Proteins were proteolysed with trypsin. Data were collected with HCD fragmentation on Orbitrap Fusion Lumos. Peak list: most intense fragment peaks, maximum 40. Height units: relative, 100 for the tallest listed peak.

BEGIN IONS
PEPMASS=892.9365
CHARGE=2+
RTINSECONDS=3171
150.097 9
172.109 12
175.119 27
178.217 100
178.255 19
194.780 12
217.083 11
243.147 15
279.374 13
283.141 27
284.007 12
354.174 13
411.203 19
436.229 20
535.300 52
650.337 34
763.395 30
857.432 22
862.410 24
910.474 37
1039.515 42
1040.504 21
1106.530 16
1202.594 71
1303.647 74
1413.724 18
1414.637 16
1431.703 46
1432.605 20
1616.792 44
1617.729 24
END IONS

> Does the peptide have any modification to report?
No reportable modification.

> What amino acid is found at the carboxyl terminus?
Arginine, symbol R.

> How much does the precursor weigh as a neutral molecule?
The m/z less the proton mass (1.00728), all multiplied by 2, is 1783.858 Da.

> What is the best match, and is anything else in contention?
1. APGQQTYEFIDVFNR (confidence 99%)

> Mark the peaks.
175.119 y1 | 436.229 y3 | 535.300 y4 | 650.337 y5 | 763.395 y6 | 910.474 y7 | 1039.515 y8 | 1202.594 y9 | 1303.647 y10 | 1431.703 y11 | 1616.792 y13 | 857.432 y14(2+) | 354.174 b4 | 1414.637 y11-NH3 | 283.141 int PGQ

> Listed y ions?
y1, y3, y4, y5, y6, y7, y8, y9, y10, y11, y13 and y14.

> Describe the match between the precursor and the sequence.
A theoretical m/z of 892.9338 puts the error at +3.1 ppm.

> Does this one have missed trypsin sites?
It has none.